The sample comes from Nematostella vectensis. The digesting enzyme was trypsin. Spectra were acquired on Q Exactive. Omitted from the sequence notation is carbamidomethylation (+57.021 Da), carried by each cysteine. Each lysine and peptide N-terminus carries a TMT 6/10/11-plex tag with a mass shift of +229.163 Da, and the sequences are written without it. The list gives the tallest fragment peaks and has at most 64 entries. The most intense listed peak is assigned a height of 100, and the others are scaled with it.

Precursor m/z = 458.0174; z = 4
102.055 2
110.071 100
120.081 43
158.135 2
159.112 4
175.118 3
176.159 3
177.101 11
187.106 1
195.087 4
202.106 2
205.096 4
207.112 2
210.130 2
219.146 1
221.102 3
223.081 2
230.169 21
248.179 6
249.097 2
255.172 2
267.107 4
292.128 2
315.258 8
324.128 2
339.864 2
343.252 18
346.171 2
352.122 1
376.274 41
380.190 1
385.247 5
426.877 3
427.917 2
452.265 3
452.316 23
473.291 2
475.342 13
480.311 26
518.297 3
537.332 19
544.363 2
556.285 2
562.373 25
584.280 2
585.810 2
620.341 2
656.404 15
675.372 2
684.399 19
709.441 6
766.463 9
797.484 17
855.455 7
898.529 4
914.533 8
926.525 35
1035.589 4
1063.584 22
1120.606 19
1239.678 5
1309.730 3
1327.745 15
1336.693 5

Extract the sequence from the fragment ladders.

Precursor m/z 458.0174 at 4+ works out to 1828.040 Da neutral mass.

From a start of water plus a proton (19.018), the y ions read from the C-terminal end:
y1 376.274: +357.256 = K(+229.16)
y2 475.342: +99.068 = V
y3 562.373: +87.031 = S
y4 709.441: +147.068 = F
y5 766.463: +57.022 = G
From the last y ion up to MH+: 1062.58 = a gap of unknown composition

b series, N-terminal end first, starting from the mass of a proton (1.007):
b1 343.252: +342.245 = L/I with the terminal +229.16
b2 480.311: +137.059 = H
b3 537.332: +57.021 = G
b4 684.399: +147.067 = F
b5 797.484: +113.085 = L/I
b6 926.525: +129.041 = E
b7 1063.584: +137.059 = H
b8 1120.606: +57.022 = G

Match: IHGFLEHGFSVK, calculated mass 1828.040 Da. Caveat: nothing in these steps tells L from I.

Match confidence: 99%
Peaks accounted for: 102.06 = immonium E, 110.07 = immonium H, 120.08 = immonium F, 159.11 = internal SV-CO, 177.10 = internal GF-CO, 187.11 = internal SV, 195.09 = internal HG, 205.10 = internal GF, 230.17 = tag ion, 249.10 = internal EH-H2O, 267.11 = internal EH, 292.13 = internal GFS, 315.26 = a1+, 324.13 = internal EHG, 343.25 = b1+, 376.27 = y1+, 380.19 = internal LEH, 452.27 = y6++, 452.32 = a2+, 475.34 = y2+, 480.31 = b2+, 537.33 = b3+, 544.36 = y3-H2O+, 562.37 = y3+, 656.40 = a4+, 675.37 = y10++, 684.40 = b4+, 709.44 = y4+, 766.46 = y5+, 797.48 = b5+, 898.53 = a6+, 926.53 = b6+, 1035.59 = a7+, 1063.58 = b7+, 1120.61 = b8+, 1336.69 = b10-H2O+